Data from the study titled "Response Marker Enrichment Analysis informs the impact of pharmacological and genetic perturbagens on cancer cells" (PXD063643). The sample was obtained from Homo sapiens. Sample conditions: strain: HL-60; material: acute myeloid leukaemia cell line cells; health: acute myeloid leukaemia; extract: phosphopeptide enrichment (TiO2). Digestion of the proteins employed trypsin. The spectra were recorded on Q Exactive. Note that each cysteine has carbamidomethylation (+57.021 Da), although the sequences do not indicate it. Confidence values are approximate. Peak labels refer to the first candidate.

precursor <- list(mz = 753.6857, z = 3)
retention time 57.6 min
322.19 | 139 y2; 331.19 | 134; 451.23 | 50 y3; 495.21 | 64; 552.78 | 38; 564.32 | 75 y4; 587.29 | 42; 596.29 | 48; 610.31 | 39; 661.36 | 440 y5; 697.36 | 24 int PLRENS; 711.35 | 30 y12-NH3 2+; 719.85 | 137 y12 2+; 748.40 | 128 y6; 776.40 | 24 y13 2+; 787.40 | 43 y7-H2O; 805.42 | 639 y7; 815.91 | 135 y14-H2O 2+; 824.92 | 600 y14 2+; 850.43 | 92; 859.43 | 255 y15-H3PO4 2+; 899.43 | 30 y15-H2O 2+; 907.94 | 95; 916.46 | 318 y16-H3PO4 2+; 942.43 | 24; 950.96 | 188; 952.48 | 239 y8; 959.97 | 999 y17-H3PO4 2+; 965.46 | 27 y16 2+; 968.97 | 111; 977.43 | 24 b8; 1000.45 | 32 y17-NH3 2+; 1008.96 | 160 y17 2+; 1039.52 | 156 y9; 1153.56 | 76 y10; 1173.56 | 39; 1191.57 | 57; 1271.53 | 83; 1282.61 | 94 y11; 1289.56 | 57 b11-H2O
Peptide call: ELSNS[Phospho]PLRENSFGSPLEFR - secure
Monoisotopic mass: 2258.0369 Da; Matched intensity: 82%; Cleavages seen: 15 of 18; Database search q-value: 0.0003; Source protein: Serine/arginine repetitive matrix protein 2 (SRRM2, Q9UQ35); Taxon: Homo sapiens; Precursor neutral mass: 2258.035 Da; Residues the ladder does not order: E1-L2, N4-S5, F18-R19